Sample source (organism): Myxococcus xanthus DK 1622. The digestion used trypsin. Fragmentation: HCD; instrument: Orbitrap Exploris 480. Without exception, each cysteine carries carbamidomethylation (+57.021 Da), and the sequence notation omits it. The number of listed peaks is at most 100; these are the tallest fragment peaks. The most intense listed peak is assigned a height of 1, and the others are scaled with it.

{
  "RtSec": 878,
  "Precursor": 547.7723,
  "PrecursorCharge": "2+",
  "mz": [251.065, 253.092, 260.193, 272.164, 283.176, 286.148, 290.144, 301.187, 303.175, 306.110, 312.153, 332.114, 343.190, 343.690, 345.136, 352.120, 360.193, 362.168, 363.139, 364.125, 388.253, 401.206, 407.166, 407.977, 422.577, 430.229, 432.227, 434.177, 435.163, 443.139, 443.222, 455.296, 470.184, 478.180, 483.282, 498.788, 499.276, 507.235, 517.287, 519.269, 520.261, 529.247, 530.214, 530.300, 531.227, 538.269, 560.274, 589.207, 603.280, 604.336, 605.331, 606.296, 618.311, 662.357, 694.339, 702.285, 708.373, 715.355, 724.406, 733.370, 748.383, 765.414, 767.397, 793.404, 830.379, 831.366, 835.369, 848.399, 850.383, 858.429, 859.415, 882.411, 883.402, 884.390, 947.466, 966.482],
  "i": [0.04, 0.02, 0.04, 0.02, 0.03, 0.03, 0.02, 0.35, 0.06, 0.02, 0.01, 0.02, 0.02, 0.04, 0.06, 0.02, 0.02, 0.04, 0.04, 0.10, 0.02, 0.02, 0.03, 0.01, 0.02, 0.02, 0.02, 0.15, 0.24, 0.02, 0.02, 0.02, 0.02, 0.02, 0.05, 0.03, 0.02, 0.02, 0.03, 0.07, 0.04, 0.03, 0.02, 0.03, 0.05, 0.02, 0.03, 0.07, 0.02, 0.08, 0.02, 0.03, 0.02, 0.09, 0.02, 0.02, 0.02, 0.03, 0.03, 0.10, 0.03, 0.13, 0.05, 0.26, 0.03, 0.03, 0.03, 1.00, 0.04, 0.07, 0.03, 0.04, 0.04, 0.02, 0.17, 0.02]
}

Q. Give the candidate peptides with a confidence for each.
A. FVDESEQIK 0.99

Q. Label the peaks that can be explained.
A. 260.193: y2, 345.136: internal SEQ, 362.168: b3, 388.253: y3, 604.336: y5, 715.355: y6-H2O, 733.370: y6, 830.379: y7-H2O, 831.366: y7-NH3, 848.399: y7, 947.466: y8
Likely co-fragmented peptide: RTYIGAMPGK (2+), giving 301.187: y3, 432.227: y4, 662.357: b6, 793.404: b7